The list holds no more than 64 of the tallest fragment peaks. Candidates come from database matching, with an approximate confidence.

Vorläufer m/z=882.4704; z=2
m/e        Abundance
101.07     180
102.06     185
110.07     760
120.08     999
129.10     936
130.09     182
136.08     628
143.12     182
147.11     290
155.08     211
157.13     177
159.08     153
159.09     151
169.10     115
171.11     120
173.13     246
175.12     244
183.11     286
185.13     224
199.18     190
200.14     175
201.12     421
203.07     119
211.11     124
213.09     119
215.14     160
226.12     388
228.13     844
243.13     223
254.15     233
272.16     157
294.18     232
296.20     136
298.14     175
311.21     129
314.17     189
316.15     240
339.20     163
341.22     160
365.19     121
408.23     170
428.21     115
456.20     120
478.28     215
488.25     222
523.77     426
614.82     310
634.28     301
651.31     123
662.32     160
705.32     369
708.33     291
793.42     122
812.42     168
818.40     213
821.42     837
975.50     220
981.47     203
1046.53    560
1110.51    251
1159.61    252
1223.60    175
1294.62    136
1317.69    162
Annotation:
ion	m/z
immonium H	110.07
a(2)	143.12
b(2)	171.11
a(3)	200.14
int PGA	226.12
b(3)	228.13
int ALS-H2O	254.15
int ALS	272.16
y(3)-H2O	316.15
int LPGA	339.20
b(4)	365.19
b(5)	478.28
b(10)++	488.25
b(11)++	523.77
b(13)-H2O++	614.82
b(7)	708.33
a(8)	793.42
b(8)	821.42
b(10)	975.50
b(11)	1046.53
b(12)	1159.61
b(14)	1317.69
Leading candidate: AVGHLDDLPGALSALSDL
Reliability: probable
Matched intensity: 41%
Bonds covered: 10 of 17
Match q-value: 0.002
Precursor neutral mass: 1762.926 Da

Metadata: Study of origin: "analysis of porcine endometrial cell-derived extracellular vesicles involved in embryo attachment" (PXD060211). Taxonomy: Sus scrofa domesticus. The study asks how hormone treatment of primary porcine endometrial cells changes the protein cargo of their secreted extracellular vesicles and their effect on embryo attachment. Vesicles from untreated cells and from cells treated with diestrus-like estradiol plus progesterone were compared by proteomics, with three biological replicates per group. Conditions of this sample: strain: primary endometrial cells; material: extracellular vesicles from cell culture medium; medium: DMEM without fetal bovine serum. Digested with trypsin. Tandem mass spectra were obtained on Q Exactive.